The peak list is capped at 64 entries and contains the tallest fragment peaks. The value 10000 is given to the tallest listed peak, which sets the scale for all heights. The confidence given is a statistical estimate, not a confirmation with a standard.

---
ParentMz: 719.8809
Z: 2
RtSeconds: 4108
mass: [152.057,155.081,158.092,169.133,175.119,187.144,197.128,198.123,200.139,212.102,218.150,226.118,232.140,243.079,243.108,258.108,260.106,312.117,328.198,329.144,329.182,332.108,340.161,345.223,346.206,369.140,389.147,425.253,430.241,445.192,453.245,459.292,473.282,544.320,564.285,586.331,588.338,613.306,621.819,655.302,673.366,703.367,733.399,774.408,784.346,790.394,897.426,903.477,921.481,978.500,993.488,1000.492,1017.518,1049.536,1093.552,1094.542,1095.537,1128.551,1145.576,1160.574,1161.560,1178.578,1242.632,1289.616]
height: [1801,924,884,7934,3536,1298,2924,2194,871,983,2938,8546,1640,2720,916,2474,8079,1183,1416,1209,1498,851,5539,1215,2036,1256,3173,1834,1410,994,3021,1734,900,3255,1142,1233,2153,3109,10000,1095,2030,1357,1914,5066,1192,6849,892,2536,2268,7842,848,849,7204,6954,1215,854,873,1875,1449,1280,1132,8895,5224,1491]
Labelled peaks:
mz,ion
218.150,y2
346.206,y3
459.292,y4
588.338,y5
703.367,y6
790.394,y7
903.477,y8
1017.518,y9
1145.576,y10
1242.632,y11
621.819,y11++
197.128,b2
1093.552,b10
200.139,y2-H2O
328.198,y3-H2O
329.182,y3-NH3
1000.492,y9-NH3
1128.551,y10-NH3
564.285,y10-H2O++
613.306,y11-NH3++
169.133,a2
332.108,internal SDE
340.161,internal PQN
445.192,internal ISDE
453.245,internal PQNI
655.302,internal PQNISD
Interpretation: PVPQNISDEIQAK
Reliability: confident, 99%
Formula: C62H103N17O22
Precursor mass error: +0.6 ppm
Cleavages seen: 10 of 12
Source protein: Elongation factor G (fusA, Q5LMR4)
Organism: Ruegeria pomeroyi
Termini: one end was not made by the enzyme

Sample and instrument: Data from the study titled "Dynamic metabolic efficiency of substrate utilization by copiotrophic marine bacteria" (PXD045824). The study's record names Alteromonas macleodii and Ruegeria pomeroyi DSS-3. Sample conditions: strain: DSS-3; material: cells; medium: glucose + acetate. Cleaved with trypsin. The measurements were made on Orbitrap Fusion.